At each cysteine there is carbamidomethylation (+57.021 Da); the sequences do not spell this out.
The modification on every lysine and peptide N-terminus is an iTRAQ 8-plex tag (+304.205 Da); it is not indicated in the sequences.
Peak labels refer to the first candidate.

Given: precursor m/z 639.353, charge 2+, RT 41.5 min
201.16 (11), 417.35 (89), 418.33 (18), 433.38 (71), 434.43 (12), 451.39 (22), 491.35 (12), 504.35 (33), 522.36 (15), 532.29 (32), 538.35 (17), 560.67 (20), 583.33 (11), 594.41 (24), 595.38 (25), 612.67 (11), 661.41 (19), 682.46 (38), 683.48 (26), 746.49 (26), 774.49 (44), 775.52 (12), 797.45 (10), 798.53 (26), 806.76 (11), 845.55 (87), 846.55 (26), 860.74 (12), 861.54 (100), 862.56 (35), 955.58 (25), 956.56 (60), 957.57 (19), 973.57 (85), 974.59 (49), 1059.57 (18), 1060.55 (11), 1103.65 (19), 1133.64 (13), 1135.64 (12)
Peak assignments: 861.54 is b5+, 417.35 is y3+, 845.55 is y7+, 433.38 is b1+, 956.56 is b6-H2O+, 774.49 is y6+, 862.56 is b5+ iso1, 504.35 is b2+, 532.29 is y4+, 846.55 is y7+ iso1, 746.49 is b4+, 661.41 is y5+, 1103.65 is b7+, 418.33 is y3+ iso1, 434.43 is b1+ iso1, 775.52 is y6+ iso1
Likeliest peptide: QALEDLER 0.95
Modified residues: only the fixed ones
Molecular formula: C47[13C]7H92N15[15N]O19
Calculated mass: 1276.6930 Da
Cleavages seen: 6 of 7
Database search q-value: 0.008
Order taken from the database: L6-E7

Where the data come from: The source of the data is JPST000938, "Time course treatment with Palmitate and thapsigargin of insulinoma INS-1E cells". Derived from Rattus rattus. The sample: material: INS-1E insulinoma cells; strain: INS-1E. Enzyme: trypsin. The instrument was LTQ Orbitrap Velos, and the fragmentation method was CID. Fragments were measured at unit resolution, so match them within 0.5 m/z.